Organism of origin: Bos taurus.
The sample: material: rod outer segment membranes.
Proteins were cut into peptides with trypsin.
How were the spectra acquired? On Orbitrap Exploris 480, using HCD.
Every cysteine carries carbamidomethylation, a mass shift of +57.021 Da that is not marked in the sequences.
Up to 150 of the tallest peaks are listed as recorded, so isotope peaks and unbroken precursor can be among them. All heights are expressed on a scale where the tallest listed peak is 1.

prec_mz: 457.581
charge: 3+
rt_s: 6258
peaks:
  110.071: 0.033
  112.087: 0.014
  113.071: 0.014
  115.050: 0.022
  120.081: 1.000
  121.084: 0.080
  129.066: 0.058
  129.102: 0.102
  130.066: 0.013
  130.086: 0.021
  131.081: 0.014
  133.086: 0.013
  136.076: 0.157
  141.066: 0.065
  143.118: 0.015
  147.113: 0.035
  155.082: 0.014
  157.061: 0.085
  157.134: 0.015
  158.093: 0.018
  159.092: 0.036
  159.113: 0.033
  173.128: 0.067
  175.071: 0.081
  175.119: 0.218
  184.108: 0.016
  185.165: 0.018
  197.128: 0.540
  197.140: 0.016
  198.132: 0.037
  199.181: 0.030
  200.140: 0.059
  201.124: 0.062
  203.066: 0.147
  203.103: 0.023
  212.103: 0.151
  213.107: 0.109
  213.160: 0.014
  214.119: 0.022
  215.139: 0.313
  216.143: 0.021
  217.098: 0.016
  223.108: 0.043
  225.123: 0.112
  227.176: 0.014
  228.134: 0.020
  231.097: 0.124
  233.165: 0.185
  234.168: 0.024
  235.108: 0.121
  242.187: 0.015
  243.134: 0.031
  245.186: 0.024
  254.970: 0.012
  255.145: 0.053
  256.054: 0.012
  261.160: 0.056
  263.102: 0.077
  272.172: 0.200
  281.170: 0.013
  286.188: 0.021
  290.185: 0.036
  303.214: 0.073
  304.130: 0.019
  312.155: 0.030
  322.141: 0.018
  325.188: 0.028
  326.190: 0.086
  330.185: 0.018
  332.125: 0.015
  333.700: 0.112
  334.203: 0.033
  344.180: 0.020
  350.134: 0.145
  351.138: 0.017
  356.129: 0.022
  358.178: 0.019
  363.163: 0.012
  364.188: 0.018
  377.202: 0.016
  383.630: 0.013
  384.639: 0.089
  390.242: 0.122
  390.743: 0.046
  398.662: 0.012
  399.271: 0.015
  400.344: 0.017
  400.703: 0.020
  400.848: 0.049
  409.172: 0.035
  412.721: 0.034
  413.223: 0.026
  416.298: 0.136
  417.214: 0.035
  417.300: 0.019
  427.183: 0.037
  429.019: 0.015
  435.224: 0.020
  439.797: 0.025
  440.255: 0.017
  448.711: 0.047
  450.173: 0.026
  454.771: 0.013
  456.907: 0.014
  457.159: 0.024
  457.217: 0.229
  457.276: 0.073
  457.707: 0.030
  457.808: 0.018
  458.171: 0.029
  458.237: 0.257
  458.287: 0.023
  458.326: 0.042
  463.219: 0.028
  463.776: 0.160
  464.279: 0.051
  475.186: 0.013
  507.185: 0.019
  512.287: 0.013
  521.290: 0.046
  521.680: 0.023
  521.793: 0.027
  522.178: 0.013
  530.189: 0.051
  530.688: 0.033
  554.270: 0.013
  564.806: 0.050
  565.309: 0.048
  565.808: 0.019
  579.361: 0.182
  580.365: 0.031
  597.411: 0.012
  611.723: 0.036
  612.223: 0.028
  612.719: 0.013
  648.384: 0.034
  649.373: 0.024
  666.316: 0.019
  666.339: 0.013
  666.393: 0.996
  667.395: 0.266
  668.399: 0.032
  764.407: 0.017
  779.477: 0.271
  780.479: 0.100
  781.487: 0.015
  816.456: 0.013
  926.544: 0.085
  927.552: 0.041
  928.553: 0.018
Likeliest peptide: ELSDFISYLKR 99%
Modifications: none
Monoisotopic mass: 1369.7242 Da
Share of listed intensity explained: 62%
Backbone bonds with an ion: 9 of 10
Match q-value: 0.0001
Protein: Protein disulfide-isomerase A3 (PDIA3, P38657)
Neutral mass: 1369.721 Da
Matched peaks: 175.119 (y(1)), 303.214 (y(2)), 416.298 (y(3)), 579.361 (y(4)), 290.185 (y(4)²⁺), 666.393 (y(5)), 333.700 (y(5)²⁺), 779.477 (y(6)), 390.242 (y(6)²⁺), 926.544 (y(7)), 463.776 (y(7)²⁺), 521.290 (y(8)²⁺), 564.806 (y(9)²⁺), 243.134 (b(2)), 158.093 (y(1)-NH3), 286.188 (y(2)-NH3), 399.271 (y(3)-NH3), 200.140 (y(3)-NH3²⁺), 648.384 (y(5)-H2O), 325.188 (y(5)-NH3²⁺), 454.771 (y(7)-H2O²⁺), 512.287 (y(8)-H2O²⁺), 225.123 (b(2)-H2O), 312.155 (b(3)-H2O), 427.183 (b(4)-H2O), 215.139 (a(2)), 173.128 (int(LS-CO)), 175.071 (int(SD-CO)), 201.124 (int(LS)), 203.066 (int(SD)), 233.165 (int(FI-CO)), 235.108 (int(DF-CO)), 242.187 (int(LK)), 261.160 (int(FI)), 263.102 (int(DF)), 332.125 (int(SDF-H2O)), 350.134 (int(SDF)), 364.188 (int(ISY)), 463.219 (int(LSDF)), 112.087 (Imm-R-NH3), 120.081 (Imm-F), 136.076 (Imm-Y), 121.084 (Imm-F 13C), 216.143 (a(2) 13C), 234.168 (int(FI-CO) 13C), 334.203 (y(5)²⁺ 13C), 351.138 (int(SDF) 13C), 390.743 (y(6)²⁺ 13C), 417.300 (y(3) 13C), 464.279 (y(7)²⁺ 13C), 521.793 (y(8)²⁺ 13C), 565.309 (y(9)²⁺ 13C), 565.808 (y(9)²⁺ 13C2), 580.365 (y(4) 13C), 667.395 (y(5) 13C), 668.399 (y(5) 13C2), 780.479 (y(6) 13C), 781.487 (y(6) 13C2), 927.552 (y(7) 13C), 928.553 (y(7) 13C2)